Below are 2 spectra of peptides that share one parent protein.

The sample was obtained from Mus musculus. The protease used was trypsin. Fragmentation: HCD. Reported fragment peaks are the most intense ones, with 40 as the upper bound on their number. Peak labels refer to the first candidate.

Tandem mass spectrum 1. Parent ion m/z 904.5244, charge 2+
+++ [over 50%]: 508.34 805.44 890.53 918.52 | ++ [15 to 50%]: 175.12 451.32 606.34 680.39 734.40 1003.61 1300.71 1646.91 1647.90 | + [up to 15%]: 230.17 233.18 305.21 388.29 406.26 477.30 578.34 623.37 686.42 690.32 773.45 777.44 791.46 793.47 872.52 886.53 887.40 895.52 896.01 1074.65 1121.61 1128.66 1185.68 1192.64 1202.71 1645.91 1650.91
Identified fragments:
- 451.32: y1
- 508.34: y2
- 623.37: y3
- 680.39: y4
- 793.47: y5
- 890.53: y6
- 1003.61: y7
- 1074.65: y8
- 1202.71: y9
- 406.26: b1
- 477.30: b2
- 606.34: b3
- 734.40: b4
- 805.44: b5
- 918.52: b6
- 1128.66: b8
- 1185.68: b9
- 1300.71: b10
- 578.34: a3
- 777.44: a5
- 895.52: precursor-H2O 2+
- 896.01: precursor-NH3 2+
- 305.21: intact tag
Candidate sequences: {"[TMTpro]-TAEQALPLGN[Deamidated]GK[TMTpro]": "99%"}

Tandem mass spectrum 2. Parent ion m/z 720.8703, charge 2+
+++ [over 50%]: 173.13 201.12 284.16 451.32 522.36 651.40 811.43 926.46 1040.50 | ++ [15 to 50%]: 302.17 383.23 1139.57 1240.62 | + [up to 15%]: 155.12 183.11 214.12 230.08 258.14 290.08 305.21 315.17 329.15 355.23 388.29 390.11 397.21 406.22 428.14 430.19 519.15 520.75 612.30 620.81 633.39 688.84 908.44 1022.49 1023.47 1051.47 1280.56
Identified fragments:
- 451.32: y1
- 522.36: y2
- 651.40: y3
- 811.43: y4
- 926.46: y5
- 1040.50: y6
- 520.75: y6 2+
- 1139.57: y7
- 1240.62: y8
- 620.81: y8 2+
- 201.12: b2
- 302.17: b3
- 633.39: y3-H2O
- 908.44: y5-H2O
- 1022.49: y6-H2O
- 1023.47: y6-NH3
- 183.11: b2-H2O
- 284.16: b3-H2O
- 383.23: b4-H2O
- 612.30: b6-H2O
- 173.13: a2
- 214.12: internal VN
- 230.08: internal ND
- 290.08: internal C[Carbamidomethyl]E
- 315.17: internal TVN
- 329.15: internal VND
- 390.11: internal NDC[Carbamidomethyl]
- 430.19: internal TVND
- 519.15: internal NDC[Carbamidomethyl]E
- 305.21: intact tag
Candidate sequences: {"TVTVNDC[Carbamidomethyl]EAK[TMTpro]": "99%"}

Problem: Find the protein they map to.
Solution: Sodium- and chloride-dependent GABA transporter 3 (Slc6a11, P31650).

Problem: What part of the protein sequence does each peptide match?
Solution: TAEQALPLGNGK (2-13), TVTVNDCEAK (601-610).

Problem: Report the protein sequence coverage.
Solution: 22 out of 627 residues (4%).